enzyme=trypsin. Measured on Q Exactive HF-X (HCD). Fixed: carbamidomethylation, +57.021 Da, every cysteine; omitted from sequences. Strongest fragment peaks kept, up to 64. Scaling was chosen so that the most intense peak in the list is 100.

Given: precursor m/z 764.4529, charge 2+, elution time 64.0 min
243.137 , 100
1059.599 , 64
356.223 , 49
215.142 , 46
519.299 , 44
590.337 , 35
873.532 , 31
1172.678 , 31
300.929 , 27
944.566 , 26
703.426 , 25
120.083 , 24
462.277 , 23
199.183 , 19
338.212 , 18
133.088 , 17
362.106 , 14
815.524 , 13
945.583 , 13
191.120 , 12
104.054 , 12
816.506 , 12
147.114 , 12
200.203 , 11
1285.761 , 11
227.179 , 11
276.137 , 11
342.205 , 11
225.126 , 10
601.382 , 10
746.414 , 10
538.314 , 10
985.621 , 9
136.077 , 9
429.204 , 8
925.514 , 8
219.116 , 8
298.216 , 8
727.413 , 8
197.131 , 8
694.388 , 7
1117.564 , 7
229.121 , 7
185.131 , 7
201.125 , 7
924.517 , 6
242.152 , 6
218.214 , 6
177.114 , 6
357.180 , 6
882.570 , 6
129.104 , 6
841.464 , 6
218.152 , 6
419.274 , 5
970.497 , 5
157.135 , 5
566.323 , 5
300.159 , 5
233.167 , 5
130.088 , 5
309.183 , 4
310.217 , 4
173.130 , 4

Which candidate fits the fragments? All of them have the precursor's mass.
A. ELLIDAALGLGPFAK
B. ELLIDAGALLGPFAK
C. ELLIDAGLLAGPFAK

Answer: C

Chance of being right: 99%
Matched peaks:
ion	m/z
imm. F	120.083
y1-H2O	129.104
y1-NH3	130.088
y1	147.114
LA-CO internal	157.135
LA internal	185.131
FA-CO internal	191.120
LL-CO internal	199.183
y2-NH3	201.125
a2	215.142
y2	218.152
FA internal	219.116
b2-H2O	225.126
LL internal	227.179
ID internal	229.121
AGL internal	242.152
b2	243.137
LLA internal	298.216
IDA internal	300.159
b3-H2O	338.212
LID internal	342.205
b3	356.223
IDAG internal	357.180
y4	462.277
y5	519.299
b5-H2O	566.323
y6	590.337
b7-H2O	694.388
y7	703.426
y8	816.506
y9	873.532
y10	944.566
y11	1059.599
y12	1172.678
y13	1285.761